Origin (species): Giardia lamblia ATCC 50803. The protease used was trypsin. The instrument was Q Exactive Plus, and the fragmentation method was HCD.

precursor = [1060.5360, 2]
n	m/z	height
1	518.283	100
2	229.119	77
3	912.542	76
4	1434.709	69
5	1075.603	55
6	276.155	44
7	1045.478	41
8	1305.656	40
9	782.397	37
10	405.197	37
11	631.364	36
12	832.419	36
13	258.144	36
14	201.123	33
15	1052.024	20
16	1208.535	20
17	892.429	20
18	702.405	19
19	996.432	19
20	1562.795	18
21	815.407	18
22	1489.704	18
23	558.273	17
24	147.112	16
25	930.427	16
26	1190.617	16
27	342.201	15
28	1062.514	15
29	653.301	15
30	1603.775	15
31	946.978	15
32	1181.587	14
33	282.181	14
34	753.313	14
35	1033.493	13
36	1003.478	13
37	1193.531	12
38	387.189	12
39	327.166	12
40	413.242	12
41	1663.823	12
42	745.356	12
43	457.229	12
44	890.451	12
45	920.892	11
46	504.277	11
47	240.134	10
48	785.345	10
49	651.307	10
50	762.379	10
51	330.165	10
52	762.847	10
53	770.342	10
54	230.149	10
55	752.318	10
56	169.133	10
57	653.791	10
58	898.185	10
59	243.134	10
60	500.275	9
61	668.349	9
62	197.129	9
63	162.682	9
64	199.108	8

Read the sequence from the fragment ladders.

At charge 2+, a precursor m/z of 1060.5360 gives a neutral mass of 2119.057 Da.

y-ion series, C-terminus onward, starting at 19.018 (water plus a proton):
y1 147.112: +128.094 = K
y2 276.155: +129.043 = E
y3 405.197: +129.042 = E
y4 518.283: +113.086 = L/I
y5 631.364: +113.081 = L/I
y6 702.405: +71.041 = A
y8 912.542: +210.137 = a gap that may be L/I + P (this step gives no order)
y9 1075.603: +163.061 = Y
y10 1190.617: +115.014 = D
y11 1305.656: +115.039 = D
y12 1434.709: +129.053 = E
y13 1562.795: +128.086 = K
y14 1663.823: +101.028 = T
Beyond the last y ion, up to the whole peptide (MH+): 456.24 = a stretch that the mass alone does not identify

For the b series, read from the N-terminus and start from a proton (1.007):
b2 229.119: +228.112 = a gap that may be D + L/I, or E + V, or M + P (this step gives no order)
b3 342.201: +113.082 = L/I
b4 457.229: +115.028 = D
b5 558.273: +101.044 = T
b7 815.407: +257.134 = a gap that may be A + W, or E + K, or R + T (this step gives no order)
b8 930.427: +115.020 = D
b10 1208.535: +278.108 = a gap that may be D + Y, or F + M (this step gives no order)
b(n) 1489.704: +281.169 = a stretch that the mass alone does not identify

So far the sequence reads <228.112>LDTKEDDY<210.137>ALLEEK, with masses in place of the unread parts. Read L as L or I.

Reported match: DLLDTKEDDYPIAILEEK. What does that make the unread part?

- DL: calculated 228.111, observed 228.112
- PI: calculated 210.137, observed 210.137
Its calculated mass is 2119.057 Da, and the precursor gives 2119.057.

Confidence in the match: 0.99
Peak annotations:
y1: 147.112
y2: 276.155
y3: 405.197
y4: 518.283
y5: 631.364
y6: 702.405
y8: 912.542
y9: 1075.603
y10: 1190.617
y11: 1305.656
y12: 1434.709
y13: 1562.795
y14: 1663.823
y14 2+: 832.419
b2: 229.119
b3: 342.201
b4: 457.229
b5: 558.273
b7: 815.407
b8: 930.427
b9: 1045.478
b10: 1208.535
b11 2+: 653.301
b13: 1489.704
b13 2+: 745.356
y2-H2O: 258.144
y3-H2O: 387.189
y4-H2O: 500.275
b6-H2O: 668.349
a2: 201.123
precursor-NH3 2+: 1052.024
int TK: 230.149
int LE: 243.134
int PIA: 282.181
int LDT: 330.165